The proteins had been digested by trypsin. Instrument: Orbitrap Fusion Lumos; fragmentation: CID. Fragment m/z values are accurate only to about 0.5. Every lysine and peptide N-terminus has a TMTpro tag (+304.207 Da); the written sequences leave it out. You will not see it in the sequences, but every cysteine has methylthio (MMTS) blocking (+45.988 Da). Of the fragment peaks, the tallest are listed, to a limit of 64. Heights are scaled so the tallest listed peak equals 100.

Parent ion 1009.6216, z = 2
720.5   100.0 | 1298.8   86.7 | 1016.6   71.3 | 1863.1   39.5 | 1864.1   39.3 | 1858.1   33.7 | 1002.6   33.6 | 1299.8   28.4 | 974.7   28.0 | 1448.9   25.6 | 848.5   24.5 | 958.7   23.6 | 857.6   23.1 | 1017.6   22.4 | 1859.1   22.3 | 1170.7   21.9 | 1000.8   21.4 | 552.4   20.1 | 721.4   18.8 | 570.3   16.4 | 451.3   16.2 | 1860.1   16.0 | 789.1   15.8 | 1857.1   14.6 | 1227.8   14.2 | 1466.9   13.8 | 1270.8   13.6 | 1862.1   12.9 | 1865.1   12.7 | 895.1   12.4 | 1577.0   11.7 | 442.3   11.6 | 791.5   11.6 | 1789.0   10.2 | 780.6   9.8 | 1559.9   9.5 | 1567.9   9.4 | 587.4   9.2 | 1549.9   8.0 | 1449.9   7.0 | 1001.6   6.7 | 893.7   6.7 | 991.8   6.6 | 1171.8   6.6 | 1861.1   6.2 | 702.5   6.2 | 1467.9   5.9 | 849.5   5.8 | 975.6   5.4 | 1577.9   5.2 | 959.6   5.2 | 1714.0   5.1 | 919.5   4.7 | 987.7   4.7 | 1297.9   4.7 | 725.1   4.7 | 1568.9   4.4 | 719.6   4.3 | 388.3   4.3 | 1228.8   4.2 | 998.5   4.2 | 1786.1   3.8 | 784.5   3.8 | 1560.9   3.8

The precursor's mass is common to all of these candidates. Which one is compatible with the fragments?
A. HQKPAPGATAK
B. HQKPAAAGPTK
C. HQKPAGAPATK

Final answer: C, HQKPAGAPATK. The b and y ions that match come to 14 for A, 16 for B and 20 for C.

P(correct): 0.99
Marked peaks: b1 at 442.3; y1 at 451.3; y2 or b2-H2O at 552.4; b2 at 570.3; y4-H2O at 702.5; y4 at 720.5; y4 isotope at 721.4; b10++ at 784.5; y10++ at 789.1; y5 at 791.5; y6 at 848.5; y6 isotope at 849.5; y7 at 919.5; a3 at 974.7; y8-H2O at 998.5; parent-H2O++ at 1000.8; b3 at 1002.6; y8 at 1016.6; y8 isotope at 1017.6; b5 at 1170.7; b5 isotope at 1171.8; b6 at 1227.8; b6 isotope at 1228.8; a7 at 1270.8; b7 at 1298.8; b7 isotope at 1299.8; y9 at 1448.9; b9 at 1466.9; b9 isotope at 1467.9; b10-H2O at 1549.9; y10-NH3 at 1559.9; y10-NH3 isotope at 1560.9; b10 at 1567.9; b10 isotope at 1568.9; y10 at 1577.0; y10 isotope at 1577.9